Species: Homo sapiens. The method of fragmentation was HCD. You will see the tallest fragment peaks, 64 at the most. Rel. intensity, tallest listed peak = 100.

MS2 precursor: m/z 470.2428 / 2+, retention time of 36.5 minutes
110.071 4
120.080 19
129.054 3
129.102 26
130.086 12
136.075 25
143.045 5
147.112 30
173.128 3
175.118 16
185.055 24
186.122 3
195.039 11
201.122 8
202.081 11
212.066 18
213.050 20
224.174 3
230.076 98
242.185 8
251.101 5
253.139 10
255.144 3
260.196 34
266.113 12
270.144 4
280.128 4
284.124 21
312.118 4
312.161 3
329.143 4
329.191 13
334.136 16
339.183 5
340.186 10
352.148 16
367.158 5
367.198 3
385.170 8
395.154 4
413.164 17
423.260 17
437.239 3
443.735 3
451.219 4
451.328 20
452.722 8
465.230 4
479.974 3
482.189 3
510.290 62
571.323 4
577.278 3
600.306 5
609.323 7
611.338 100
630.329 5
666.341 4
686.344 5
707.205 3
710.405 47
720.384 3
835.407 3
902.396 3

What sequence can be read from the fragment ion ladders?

Neutral mass 938.471 Da (precursor m/z 470.2428, 2+).

y series | from C-terminus | start H2O + H+ (19.018):
y1 147.112: +128.094 = K
y2 260.196: +113.084 = L/I
y3 423.260: +163.064 = Y
y4 510.290: +87.030 = S
y5 611.338: +101.048 = T
y6 710.405: +99.067 = V
Final y -> MH+: 229.07 = a gap that could be D + N

b ions, from the N-terminus, starting at a proton (1.007):
b2 230.076: +229.069 = a gap that could be D + N
b3 329.143: +99.067 = V

Together the steps give [229.069 Da]VTSYLK, with each open stretch written as its mass. I and L are not distinguished.

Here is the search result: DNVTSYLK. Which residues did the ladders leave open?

The gap of 229.069 is DN, calculated 229.070.
Whole peptide: calculated 938.471 Da, measured 938.471.

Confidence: very strong, 99%
Fragment assignments:
m/z 611.338: y5
m/z 230.076: b2
m/z 510.290: y4
m/z 710.405: y6
m/z 260.196: y2
m/z 147.112: y1
m/z 129.102: y1-H2O
m/z 136.075: imm Y
m/z 213.050: b2-NH3
m/z 212.066: b2-H2O
m/z 423.260: y3
m/z 413.164: b4-NH3
m/z 352.148: int(TSY)
m/z 334.136: int(TSY-H2O)
m/z 130.086: y1-NH3
m/z 202.081: a2
m/z 201.122: int(VT)
m/z 242.185: y2-H2O
m/z 251.101: int(SY)
m/z 329.143: b3
m/z 451.219: int(VTSY)
m/z 465.230: int(TSYL)
m/z 312.118: b3-NH3
m/z 173.128: int(VT-CO)